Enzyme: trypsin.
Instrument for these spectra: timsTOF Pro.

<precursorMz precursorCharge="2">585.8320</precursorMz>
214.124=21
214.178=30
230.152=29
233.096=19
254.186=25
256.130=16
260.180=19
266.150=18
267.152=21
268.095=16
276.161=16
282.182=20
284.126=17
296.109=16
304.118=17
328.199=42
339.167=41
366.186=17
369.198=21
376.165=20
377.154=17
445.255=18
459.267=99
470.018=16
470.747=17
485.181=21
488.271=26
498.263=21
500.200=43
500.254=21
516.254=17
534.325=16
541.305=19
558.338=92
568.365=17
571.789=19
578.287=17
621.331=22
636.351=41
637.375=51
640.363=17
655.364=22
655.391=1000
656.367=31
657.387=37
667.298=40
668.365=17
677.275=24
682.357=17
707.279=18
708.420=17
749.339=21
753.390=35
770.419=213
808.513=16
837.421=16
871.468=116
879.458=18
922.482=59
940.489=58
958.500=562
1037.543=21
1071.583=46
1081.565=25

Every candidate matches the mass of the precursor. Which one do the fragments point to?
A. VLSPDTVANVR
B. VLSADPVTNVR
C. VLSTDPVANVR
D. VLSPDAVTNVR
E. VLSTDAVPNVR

C - VLSTDPVANVR.

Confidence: high
Matched peaks:
282.18 → b3-H2O
328.20 → y6^2
459.27 → y4
470.75 → y9-H2O^2
498.26 → b5-H2O
558.34 → y5
655.39 → y6
753.39 → y7-NH3
770.42 → y7
871.47 → y8
879.46 → b9-H2O
940.49 → y9-H2O
958.50 → y9
1071.58 → y10